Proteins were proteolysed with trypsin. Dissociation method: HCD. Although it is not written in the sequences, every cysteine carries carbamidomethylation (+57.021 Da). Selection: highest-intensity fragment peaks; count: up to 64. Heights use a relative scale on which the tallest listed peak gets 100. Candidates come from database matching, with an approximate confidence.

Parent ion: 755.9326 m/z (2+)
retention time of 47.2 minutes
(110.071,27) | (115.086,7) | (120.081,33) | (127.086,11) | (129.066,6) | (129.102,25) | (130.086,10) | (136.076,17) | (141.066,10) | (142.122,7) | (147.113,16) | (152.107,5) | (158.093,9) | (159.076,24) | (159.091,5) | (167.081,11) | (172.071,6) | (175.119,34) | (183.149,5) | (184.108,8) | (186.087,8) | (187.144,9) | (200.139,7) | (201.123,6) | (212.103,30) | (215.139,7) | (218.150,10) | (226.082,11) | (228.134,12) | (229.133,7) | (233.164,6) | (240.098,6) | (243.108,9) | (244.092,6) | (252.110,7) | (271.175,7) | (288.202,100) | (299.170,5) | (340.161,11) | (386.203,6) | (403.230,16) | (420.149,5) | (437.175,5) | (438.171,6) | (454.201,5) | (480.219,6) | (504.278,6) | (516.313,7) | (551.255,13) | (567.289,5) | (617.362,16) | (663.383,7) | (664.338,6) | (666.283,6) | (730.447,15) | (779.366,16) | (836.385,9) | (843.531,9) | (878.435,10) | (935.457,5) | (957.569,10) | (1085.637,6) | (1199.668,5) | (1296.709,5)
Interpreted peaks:
mz,ion
175.119,y1
288.202,y2
403.230,y3
504.278,y4
617.362,y5
730.447,y6
843.531,y7
957.569,y8
1085.637,y9
1199.668,y10
1296.709,y11
215.139,b2
158.093,y1-NH3
271.175,y2-NH3
386.203,y3-NH3
187.144,a2
340.161,int(PNQ)
454.201,int(PNQN)
567.289,int(PNQNL)
Potential peptides: {"LTPNQNLILTDIR": 0.75, "LTPNQNIILTDIR": 0.25}
Measured neutral mass: 1509.851 Da